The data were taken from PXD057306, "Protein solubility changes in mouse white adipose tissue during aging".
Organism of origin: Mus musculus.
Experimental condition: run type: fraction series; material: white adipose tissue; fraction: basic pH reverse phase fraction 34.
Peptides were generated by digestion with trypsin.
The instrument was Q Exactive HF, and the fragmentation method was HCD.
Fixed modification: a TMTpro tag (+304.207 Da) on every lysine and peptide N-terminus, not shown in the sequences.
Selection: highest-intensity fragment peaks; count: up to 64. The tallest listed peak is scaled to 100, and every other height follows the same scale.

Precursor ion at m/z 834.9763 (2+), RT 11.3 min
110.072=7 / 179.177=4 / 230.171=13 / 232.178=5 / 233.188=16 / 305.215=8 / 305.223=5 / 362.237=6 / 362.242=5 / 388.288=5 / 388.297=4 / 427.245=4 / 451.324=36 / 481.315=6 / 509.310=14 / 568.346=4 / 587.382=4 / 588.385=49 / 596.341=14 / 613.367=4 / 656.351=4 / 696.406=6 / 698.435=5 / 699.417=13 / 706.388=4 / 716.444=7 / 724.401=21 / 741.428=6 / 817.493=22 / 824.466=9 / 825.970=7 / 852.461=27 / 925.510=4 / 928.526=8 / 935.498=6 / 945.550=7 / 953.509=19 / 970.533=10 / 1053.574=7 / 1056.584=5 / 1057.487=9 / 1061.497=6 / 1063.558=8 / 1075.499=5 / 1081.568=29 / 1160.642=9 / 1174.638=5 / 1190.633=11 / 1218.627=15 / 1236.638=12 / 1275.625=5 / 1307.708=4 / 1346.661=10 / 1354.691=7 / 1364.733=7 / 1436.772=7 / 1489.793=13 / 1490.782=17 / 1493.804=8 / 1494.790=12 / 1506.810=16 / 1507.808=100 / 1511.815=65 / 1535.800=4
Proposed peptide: GFSQQTQHK
Reliability: very strong, 99%
Formula: C61[13C]14H119N17[15N]4O21
Monoisotopic mass: 1667.9240 Da
Mass error: +8.4 ppm
Bonds covered: 8 of 8
Residues the ladder does not order: none
Peak labels: 110.072 is H immonium, 305.215 is whole tag, 362.237 is b1, 451.324 is y1, 481.315 is a2, 509.310 is b2, 568.346 is a3, 588.385 is y2, 596.341 is b3, 696.406 is a4, 698.435 is y3-H2O, 699.417 is y3-NH3, 706.388 is b4-H2O, 716.444 is y3, 724.401 is b4, 817.493 is y4, 824.466 is a5, 825.970 is prec-H2O++, 852.461 is b5, 925.510 is a6, 928.526 is y5-NH3, 935.498 is b6-H2O, 945.550 is y5, 953.509 is b6, 1053.574 is a7, 1056.584 is y6-NH3, 1063.558 is b7-H2O, 1081.568 is b7, 1160.642 is y7, 1190.633 is a8, 1218.627 is b8, 1307.708 is y8